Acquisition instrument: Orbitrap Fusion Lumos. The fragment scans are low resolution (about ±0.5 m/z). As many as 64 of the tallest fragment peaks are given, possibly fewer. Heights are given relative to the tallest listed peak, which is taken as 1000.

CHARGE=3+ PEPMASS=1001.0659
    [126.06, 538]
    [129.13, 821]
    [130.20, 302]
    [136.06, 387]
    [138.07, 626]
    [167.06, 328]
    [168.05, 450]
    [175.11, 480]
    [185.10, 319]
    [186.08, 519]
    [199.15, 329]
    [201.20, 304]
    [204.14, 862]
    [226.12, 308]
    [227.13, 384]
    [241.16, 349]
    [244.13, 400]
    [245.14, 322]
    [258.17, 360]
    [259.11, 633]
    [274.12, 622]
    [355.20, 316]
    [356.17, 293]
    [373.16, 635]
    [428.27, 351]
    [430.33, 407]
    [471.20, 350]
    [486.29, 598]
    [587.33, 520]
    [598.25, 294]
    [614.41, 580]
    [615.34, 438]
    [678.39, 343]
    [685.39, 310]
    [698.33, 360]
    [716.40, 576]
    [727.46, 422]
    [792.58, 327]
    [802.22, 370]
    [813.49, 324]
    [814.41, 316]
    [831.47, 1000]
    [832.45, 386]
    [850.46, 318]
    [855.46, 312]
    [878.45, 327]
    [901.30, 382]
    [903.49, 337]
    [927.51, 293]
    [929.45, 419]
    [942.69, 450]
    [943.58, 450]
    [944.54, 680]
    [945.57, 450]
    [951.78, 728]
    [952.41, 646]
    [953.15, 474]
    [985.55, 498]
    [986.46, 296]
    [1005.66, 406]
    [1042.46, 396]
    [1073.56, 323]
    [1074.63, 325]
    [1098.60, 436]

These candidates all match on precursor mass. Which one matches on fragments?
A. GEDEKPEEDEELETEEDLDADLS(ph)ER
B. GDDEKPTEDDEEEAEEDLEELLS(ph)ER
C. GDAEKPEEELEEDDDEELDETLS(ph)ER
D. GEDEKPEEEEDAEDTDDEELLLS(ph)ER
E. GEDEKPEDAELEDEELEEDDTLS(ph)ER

Choice C (GDAEKPEEELEEDDDEELDETLS(ph)ER).

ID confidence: strong
Assigned peaks: {"y1": 175.11, "b3": 244.13, "b4": 373.16, "y3": 471.20, "y4-H3PO4": 486.29, "y5-H3PO4": 587.33, "b6": 598.25, "b11^2": 614.41, "y5": 685.39, "y6-H3PO4": 716.40, "b7": 727.46, "y7-H3PO4": 831.47, "y7-H3PO4+i": 832.45, "y7": 929.45, "y8-H3PO4": 944.54, "y8-H3PO4+i": 945.57, "y15^2": 952.41, "b9": 985.55, "b9+i": 986.46, "y8": 1042.46, "y17^2 or y9-H3PO4": 1073.56, "b10": 1098.60}